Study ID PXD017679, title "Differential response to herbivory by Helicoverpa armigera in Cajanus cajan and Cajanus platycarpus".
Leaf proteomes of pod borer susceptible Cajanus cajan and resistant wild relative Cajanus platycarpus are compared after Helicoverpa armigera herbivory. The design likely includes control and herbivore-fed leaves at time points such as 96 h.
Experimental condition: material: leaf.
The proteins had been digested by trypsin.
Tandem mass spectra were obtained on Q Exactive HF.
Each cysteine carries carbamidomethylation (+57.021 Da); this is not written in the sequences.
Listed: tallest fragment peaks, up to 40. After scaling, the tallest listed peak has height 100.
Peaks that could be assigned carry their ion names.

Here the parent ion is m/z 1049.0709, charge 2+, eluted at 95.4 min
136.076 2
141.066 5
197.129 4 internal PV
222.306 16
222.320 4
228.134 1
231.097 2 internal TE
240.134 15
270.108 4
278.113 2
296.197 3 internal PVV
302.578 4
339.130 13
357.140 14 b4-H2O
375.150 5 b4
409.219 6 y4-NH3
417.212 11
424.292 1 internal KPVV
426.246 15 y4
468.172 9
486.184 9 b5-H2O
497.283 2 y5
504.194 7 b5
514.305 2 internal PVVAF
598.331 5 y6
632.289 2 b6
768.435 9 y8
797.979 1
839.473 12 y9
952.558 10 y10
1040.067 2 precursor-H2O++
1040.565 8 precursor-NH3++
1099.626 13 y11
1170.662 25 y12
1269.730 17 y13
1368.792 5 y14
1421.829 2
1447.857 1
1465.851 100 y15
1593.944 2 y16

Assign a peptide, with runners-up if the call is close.
1. ESGTEKPVVAFIAGLTAPPGR (0.99)

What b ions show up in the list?
b4, b5 and b6.

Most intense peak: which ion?
That's y15 at m/z 1465.851, in other words the last 15 residues (PVVAFIAGLTAPPGR), charge 1+.